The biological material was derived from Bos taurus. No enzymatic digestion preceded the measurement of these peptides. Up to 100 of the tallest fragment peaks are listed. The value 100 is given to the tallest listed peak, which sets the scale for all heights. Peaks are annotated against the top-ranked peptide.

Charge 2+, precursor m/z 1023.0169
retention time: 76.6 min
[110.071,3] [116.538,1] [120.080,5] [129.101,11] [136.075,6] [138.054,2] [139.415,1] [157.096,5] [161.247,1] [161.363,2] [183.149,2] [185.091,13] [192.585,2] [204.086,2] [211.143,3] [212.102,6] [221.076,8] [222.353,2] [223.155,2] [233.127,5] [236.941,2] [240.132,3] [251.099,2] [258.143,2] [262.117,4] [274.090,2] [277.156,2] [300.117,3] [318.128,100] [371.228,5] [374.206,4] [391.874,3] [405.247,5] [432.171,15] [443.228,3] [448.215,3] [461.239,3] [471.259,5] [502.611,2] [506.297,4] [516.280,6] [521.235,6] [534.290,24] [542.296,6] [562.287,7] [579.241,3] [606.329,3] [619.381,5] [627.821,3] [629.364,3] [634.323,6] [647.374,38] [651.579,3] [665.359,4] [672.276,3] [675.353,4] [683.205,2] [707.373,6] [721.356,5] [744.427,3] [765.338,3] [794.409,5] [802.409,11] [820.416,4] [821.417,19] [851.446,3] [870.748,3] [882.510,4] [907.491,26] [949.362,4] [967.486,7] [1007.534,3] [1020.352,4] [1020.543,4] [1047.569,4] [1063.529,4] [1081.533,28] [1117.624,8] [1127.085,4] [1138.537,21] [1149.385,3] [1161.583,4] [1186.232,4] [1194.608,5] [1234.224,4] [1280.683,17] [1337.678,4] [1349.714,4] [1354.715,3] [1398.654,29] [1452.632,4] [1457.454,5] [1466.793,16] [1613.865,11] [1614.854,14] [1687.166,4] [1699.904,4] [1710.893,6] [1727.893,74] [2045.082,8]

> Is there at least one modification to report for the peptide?
No, none to report.

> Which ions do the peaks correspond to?
immonium F = 120.080, immonium Y = 136.075, int(PS-CO) = 157.096, int(IP-CO) = 183.149, int(PS) = 185.091, int(IP) = 211.143, int(NP) = 212.102, y2 = 221.076, int(EK-H2O) = 240.132, int(EK) = 258.143, int(FN) = 262.117, int(YI) = 277.156, y3-H2O = 300.117, y3 = 318.128, b3 = 371.228, int(YIP) = 374.206, int(KYI) = 405.247, y4 = 432.171, int(SVFN) = 448.215, int(PLYS) = 461.239, int(IPYP) = 471.259, a4 = 506.297, b4-H2O = 516.280, b4 = 534.290, y5 = 579.241, a5 = 619.381, b5-H2O = 629.364, int(PYPLY) = 634.323, b5 = 647.374, b11-H2O^2+ = 675.353, int(PLYSVF) = 707.373, int(PYPLYS) = 721.356, b6 = 744.427, y7 = 765.338, b7 = 907.491, b9 = 1117.624, y10 = 1138.537, b10 = 1280.683, b11-H2O = 1349.714, y12 = 1398.654, b12 = 1466.793, b13 = 1613.865, a14 = 1699.904, b14 = 1727.893

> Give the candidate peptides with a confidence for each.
{"IEKYIPYPLYSVFNPSD": "99%"}

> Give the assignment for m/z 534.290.
The annotation at m/z 534.290 is b4, which stands for the first 4 residues (IEKY), charge 1+.

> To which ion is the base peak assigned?
What appears at m/z 318.128 is y3, namely the last 3 residues (PSD), charge 1+.